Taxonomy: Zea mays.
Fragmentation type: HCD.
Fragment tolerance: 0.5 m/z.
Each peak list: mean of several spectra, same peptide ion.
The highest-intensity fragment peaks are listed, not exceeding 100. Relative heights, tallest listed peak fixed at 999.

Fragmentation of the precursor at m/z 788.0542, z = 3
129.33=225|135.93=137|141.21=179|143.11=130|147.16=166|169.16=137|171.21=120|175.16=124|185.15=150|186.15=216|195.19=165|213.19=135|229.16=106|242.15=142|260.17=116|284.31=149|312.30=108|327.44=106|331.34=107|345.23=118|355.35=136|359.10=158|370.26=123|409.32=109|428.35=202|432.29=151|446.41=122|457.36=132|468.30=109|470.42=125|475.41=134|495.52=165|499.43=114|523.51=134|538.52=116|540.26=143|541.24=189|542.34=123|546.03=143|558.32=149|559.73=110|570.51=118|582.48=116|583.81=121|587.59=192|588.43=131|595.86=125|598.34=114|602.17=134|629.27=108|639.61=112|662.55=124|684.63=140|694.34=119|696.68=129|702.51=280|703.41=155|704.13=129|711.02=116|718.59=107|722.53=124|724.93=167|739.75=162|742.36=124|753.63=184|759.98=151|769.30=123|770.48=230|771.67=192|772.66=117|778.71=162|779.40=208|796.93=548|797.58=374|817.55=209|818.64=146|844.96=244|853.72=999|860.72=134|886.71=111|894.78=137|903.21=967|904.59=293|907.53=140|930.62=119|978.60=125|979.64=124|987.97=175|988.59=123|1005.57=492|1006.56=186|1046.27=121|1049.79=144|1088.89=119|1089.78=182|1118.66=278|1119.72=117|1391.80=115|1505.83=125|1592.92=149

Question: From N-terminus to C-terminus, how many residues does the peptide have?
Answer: 23 amino acid residues.

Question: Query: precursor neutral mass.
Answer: 2361.141 Da, i.e. (m/z − 1.00728) × 3.

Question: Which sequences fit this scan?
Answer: ANSDGLVLSNGSEITSDNRPTSK 99%

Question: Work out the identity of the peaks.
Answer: y1 = 147.16; y4 = 432.29; y5 = 588.43; y6 = 702.51; y7 = 817.55; y7^2 = 409.32; y8 = 904.59; y9 = 1005.57; y10 = 1118.66; y13 = 1391.80; y13^2 = 696.68; y14 = 1505.83; y14^2 = 753.63; y15 = 1592.92; y15^2 = 796.93; y16^2 = 853.72; y17^2 = 903.21; b2 = 186.15; b8 = 770.48; b2-NH3 = 169.16; b6-H2O = 540.26; b6-NH3 = 541.24; b6 or b12^2 = 558.32; y6 13C = 703.41; y9 13C = 1006.56; y10 13C = 1119.72

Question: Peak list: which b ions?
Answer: b2 and b8.

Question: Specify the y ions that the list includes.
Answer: y1, y4, y5, y6, y7, y8, y9, y10, y13, y14, y15, y16 and y17.

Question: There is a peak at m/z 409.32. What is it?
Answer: m/z 409.32 is labelled y7^2, which refers to the last 7 residues (DNRPTSK), charge 2+.

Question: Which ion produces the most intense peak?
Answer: You are looking at y16^2 at m/z 853.72, which corresponds to the last 16 residues (LSNGSEITSDNRPTSK), charge 2+.